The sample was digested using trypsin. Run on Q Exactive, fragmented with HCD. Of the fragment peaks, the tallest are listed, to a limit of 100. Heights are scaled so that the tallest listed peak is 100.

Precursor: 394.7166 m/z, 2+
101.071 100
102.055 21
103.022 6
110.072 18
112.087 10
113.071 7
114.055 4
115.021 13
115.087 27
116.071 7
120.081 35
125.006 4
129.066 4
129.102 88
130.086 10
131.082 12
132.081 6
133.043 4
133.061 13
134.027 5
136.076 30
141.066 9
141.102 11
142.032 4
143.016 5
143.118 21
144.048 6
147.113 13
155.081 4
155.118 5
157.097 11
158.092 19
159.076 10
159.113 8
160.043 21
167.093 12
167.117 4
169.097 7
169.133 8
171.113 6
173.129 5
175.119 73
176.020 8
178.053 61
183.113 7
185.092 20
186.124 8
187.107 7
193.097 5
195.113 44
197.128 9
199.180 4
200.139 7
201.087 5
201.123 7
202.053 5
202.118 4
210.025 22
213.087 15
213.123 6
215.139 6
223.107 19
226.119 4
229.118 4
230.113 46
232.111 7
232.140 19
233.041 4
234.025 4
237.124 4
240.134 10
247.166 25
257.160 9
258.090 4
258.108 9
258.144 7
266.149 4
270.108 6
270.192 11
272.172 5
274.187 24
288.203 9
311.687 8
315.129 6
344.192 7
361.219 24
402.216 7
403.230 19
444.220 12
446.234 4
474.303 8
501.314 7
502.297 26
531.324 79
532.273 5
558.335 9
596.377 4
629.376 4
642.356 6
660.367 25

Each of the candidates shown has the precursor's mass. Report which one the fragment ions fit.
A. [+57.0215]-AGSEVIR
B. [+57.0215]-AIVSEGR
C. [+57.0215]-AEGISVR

[+57.0215]-AEGISVR, choice C. Per candidate, the matched b and y ions number 4 for A, 4 for B and 9 for C.

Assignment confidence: fairly confident
Ions assigned: y1 (175.12); y2 (274.19); y3 (361.22); y4 (474.30); y5 (531.32); y6 (660.37); b1 (129.07); b2 (258.11); b3 (315.13); y1-NH3 (158.09); y2-NH3 (257.16); y3-NH3 (344.19); y6-H2O (642.36); a1 (101.07); a2 (230.11); GIS-H2O internal (240.13); GIS internal (258.14); imm E (102.06); imm R-NH3 (112.09)